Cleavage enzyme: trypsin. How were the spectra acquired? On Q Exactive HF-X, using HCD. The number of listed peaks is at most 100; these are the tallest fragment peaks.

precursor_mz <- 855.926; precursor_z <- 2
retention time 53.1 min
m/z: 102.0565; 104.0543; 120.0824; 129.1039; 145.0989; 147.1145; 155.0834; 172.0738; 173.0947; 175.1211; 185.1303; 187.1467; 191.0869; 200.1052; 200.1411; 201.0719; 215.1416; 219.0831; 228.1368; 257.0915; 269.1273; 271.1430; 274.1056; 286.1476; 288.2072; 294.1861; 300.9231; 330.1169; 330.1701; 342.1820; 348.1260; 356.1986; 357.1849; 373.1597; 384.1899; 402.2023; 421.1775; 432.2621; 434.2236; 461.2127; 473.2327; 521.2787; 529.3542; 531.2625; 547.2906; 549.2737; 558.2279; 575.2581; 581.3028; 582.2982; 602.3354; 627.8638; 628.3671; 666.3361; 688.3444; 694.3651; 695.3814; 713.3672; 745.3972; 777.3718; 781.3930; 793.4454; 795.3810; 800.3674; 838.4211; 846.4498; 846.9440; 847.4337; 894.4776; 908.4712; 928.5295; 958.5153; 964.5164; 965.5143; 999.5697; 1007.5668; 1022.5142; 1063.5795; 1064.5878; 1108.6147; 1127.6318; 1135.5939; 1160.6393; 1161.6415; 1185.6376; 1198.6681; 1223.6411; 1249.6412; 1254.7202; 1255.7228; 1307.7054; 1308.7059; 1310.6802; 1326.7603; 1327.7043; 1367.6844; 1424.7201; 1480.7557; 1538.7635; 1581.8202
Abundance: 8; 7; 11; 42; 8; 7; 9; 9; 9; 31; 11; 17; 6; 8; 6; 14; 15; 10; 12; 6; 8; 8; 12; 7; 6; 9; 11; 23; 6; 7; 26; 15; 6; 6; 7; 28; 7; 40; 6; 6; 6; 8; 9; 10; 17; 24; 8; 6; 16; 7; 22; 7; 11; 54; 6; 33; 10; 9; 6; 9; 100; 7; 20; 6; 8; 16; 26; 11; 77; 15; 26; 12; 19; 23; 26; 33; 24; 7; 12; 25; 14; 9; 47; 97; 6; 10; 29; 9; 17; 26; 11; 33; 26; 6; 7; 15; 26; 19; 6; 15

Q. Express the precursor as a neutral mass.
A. Take the m/z, subtract 1.00728, multiply what remains by 2, and you get 1709.837 Da.

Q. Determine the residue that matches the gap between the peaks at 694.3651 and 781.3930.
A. A gap of 87.0279 fits serine (S), residue mass 87.0320.

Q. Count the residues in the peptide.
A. Residue count: 17.

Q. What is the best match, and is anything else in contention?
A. {"ATNGGSDTLLSFDSGLR": "very high"}

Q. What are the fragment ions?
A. 781.3930: y7, 894.4776: y8, 432.2621: y4, 1007.5668: y9, 694.3651: y6, 175.1211: y1, 1223.6411: y11, 1424.7201: y14, 1310.6802: y12, 1108.6147: y10, 547.2906: y5, 120.0824: imm. F, 173.0947: b2, 155.0834: b2-18, 145.0989: a2, 269.1273: b3-18, 330.1701: internal DTL, 1538.7635: y15, 288.2072: y2
Further peaks fit a co-eluting peptide: KTGDFPVGNVIFMQR [z=2] - 402.2023: b4, 434.2236: y3, 549.2737: b5, 745.3972: b7, 793.4454: y6, 964.5164: y8, 1063.5795: y9, 1160.6393: y10, 1307.7054: y11